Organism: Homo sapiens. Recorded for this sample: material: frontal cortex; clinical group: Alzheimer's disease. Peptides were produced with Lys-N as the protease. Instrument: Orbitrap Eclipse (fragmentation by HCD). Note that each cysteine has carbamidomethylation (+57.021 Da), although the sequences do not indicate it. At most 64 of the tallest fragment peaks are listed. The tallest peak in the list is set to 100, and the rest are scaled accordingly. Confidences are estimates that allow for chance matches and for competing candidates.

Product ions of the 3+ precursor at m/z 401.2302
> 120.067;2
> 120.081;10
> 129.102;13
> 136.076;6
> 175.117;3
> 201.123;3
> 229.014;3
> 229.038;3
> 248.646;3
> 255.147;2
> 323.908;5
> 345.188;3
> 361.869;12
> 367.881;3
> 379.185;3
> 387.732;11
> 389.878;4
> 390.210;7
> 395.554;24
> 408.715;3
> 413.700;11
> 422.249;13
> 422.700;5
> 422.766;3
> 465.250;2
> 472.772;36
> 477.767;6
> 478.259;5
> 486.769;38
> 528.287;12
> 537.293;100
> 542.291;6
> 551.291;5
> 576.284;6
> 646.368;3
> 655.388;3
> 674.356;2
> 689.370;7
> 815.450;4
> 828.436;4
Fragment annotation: 120.07 y1 +T | 390.21 y3 +NR | 576.28 y4 +W | 689.37 y5 +I | 345.19 y5^2+ | 472.77 y7^2+ +VR | 537.29 y8^2+ +E | 828.44 y6-NH3 | 528.29 y8-H2O^2+ | 248.65 b4-NH3^2+ | 395.55 prec-NH3^3+
ID: KEVRIWNRT (near certain)
PTMs: none; Formula: C53H88N18O14; Calculated mass: 1200.6727 Da; Precursor mass error: -3.3 ppm; Matched intensity: 52%; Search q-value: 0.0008; Precursor neutral mass: 1200.669 Da